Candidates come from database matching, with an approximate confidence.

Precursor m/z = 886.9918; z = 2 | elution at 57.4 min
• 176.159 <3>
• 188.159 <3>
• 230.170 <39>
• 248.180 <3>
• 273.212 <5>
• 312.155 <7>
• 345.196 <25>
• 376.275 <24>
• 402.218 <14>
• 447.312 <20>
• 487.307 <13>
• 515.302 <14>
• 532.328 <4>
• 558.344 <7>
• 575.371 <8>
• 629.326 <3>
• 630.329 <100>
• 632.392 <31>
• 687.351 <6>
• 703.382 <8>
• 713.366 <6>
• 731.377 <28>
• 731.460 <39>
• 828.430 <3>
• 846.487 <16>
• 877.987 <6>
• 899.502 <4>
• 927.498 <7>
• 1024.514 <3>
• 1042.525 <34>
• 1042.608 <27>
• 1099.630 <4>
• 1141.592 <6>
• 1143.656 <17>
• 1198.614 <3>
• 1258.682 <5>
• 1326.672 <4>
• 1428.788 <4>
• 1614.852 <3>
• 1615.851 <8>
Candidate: (+229.16)-DGLDTPVDVGQAK(+229.16) - very high
PTMs: a TMT 6/10/11-plex tag on the N-terminus and a TMT 6/10/11-plex tag on K13
Molecular formula: C71[13C]8H131N17[15N]2O26
Theoretical neutral mass: 1771.9722 Da
Mass error: -1.8 ppm
Neutral mass: 1771.969 Da
Order not fixed by the main ion series: none
Annotated peaks:
• 176.159 <3> <?>
• 188.159 <3> <?>
• 230.170 <39> <intact tag>
• 248.180 <3> <?>
• 273.212 <5> <?>
• 312.155 <7> <internal PVD>
• 345.196 <25> <b1>
• 376.275 <24> <y1>
• 402.218 <14> <b2>
• 447.312 <20> <y2>
• 487.307 <13> <a3>
• 515.302 <14> <b3>
• 532.328 <4> <?>
• 558.344 <7> <y3-NH3>
• 575.371 <8> <y3>
• 629.326 <3> <?>
• 630.329 <100> <b4>
• 632.392 <31> <y4>
• 687.351 <6> <?>
• 703.382 <8> <a5>
• 713.366 <6> <b5-H2O>
• 731.377 <28> <b5>
• 731.460 <39> <y5>
• 828.430 <3> <b6>
• 846.487 <16> <y6>
• 877.987 <6> <parent-H2O++>
• 899.502 <4> <a7>
• 927.498 <7> <b7>
• 1024.514 <3> <b8-H2O>
• 1042.525 <34> <b8>
• 1042.608 <27> <y8>
• 1099.630 <4> <?>
• 1141.592 <6> <b9>
• 1143.656 <17> <y9>
• 1198.614 <3> <b10>
• 1258.682 <5> <y10>
• 1326.672 <4> <b11>
• 1428.788 <4> <y12>
• 1614.852 <3> <?>
• 1615.851 <8> <?>

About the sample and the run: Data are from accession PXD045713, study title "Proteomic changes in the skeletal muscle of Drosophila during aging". organism=Drosophila melanogaster. Conditions of this sample: run type: fraction series; strain: w1118; material: thorax (skeletal muscle), male; mixed conditions: age 1 week and 8 weeks; fraction: 4. Digestion was done with trypsin. Acquired on Orbitrap Fusion with HCD.